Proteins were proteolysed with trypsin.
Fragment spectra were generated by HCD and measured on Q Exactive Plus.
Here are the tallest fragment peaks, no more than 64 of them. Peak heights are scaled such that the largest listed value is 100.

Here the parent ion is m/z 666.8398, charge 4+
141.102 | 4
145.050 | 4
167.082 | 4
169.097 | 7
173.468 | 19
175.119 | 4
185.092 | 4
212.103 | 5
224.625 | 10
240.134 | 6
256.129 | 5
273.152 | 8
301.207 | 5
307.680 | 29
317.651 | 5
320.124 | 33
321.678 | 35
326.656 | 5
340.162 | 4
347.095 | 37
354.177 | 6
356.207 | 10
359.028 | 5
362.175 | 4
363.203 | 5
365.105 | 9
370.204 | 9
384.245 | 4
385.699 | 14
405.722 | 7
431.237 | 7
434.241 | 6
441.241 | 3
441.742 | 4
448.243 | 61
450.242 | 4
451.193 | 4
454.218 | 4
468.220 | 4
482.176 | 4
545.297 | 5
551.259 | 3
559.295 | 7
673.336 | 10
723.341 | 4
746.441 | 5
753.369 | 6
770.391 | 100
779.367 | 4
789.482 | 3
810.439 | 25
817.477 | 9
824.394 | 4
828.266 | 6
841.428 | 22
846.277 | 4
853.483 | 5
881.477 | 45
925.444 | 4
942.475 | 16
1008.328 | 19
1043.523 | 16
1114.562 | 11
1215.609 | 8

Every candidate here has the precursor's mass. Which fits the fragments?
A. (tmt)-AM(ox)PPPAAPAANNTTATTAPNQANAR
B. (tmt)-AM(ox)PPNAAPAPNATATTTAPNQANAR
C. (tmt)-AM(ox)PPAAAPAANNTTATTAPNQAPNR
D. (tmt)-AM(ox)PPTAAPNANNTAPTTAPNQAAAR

(A)
In terms of matched b and y ions, the counts are 16 for A, 13 for B, 4 for C and 5 for D.

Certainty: very high
Peak identities:
PA-CO internal 141.102
PA internal 169.097
y_1 175.119
PN internal 212.103
PAA internal 240.134
b_1 301.207
PNQ internal 340.162
PAAN internal 354.177
PPPA internal 363.203
b_2-CH4SO 384.245
y_7++ 385.699
y_4 431.237
PPPAA internal 434.241
b_2 448.243
PAANN internal 468.220
b_3 545.297
y_5 559.295
y_6 673.336
b_6-CH4SO 746.441
y_7-NH3 753.369
y_7 770.391
b_6 810.439
b_7-CH4SO 817.477
y_8-NH3 824.394
y_8 841.428
a_7 853.483
b_7 881.477
y_9-NH3 925.444
y_9 942.475
y_10 1043.523
y_11 1114.562
y_12 1215.609